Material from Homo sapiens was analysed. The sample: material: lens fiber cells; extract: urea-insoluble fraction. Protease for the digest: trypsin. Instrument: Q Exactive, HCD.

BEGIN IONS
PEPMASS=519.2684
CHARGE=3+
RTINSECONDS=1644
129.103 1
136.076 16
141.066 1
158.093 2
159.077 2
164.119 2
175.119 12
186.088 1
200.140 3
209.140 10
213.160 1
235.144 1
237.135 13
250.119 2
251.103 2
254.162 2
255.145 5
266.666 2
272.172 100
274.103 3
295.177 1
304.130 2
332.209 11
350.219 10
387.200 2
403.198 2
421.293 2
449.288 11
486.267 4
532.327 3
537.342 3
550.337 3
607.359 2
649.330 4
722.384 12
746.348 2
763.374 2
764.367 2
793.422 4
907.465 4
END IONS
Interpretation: HVLVTGDANYVDPR - near certain, 99%
Calculated monoisotopic mass: 1554.7791 Da; Cleavages seen: 12 of 13; Species: Homo sapiens; Observed mass: 1554.783 Da; Stretches of unproven order: H1-V2
What each peak is:
imm Y: 136.076
int(TG-H2O): 141.066
y1-NH3: 158.093
int(TG): 159.077
y1: 175.119
int(AN): 186.088
a2: 209.140
int(VL): 213.160
b2: 237.135
y2-H2O: 254.162
y2-NH3: 255.145
b5-H2O^2+: 266.666
y2: 272.172
int(TGD): 274.103
b6-H2O^2+: 295.177
b3-H2O: 332.209
b3: 350.219
y3: 387.200
a4: 421.293
b4: 449.288
y4: 486.267
b5-H2O: 532.327
b5: 550.337
b6: 607.359
y5: 649.330
b7: 722.384
y6-NH3: 746.348
y6: 763.374
b8: 793.422
b9: 907.465